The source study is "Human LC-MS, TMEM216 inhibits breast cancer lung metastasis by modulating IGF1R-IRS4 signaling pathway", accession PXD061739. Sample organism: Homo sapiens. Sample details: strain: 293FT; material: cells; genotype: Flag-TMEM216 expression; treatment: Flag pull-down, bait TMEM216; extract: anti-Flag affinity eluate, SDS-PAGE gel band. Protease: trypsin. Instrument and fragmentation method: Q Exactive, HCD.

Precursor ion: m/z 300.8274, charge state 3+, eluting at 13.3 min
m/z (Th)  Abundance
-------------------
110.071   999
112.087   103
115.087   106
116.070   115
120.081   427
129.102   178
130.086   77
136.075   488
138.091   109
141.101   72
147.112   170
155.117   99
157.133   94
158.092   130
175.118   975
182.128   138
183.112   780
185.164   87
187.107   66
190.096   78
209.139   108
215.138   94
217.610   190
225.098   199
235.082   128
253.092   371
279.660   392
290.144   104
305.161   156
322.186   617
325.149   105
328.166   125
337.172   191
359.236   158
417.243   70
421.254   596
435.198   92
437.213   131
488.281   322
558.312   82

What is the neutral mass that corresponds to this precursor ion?
Neutral mass: 899.460 Da; formula: (m/z − 1.00728) × 3.

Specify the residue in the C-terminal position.
The residue is arginine (R).

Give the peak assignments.
110.07	immonium H
112.09	immonium R-NH3
120.08	immonium F
158.09	y1-NH3
175.12	y1
225.10	DH-CO internal
253.09	DH internal
279.66	y4²⁺
290.14	b5²⁺
305.16	y2-NH3
322.19	y2
325.15	b3-H2O
328.17	y5-H2O²⁺
337.17	y5²⁺
421.25	y3
558.31	y4

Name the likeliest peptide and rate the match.
QVDHVFR (0.99)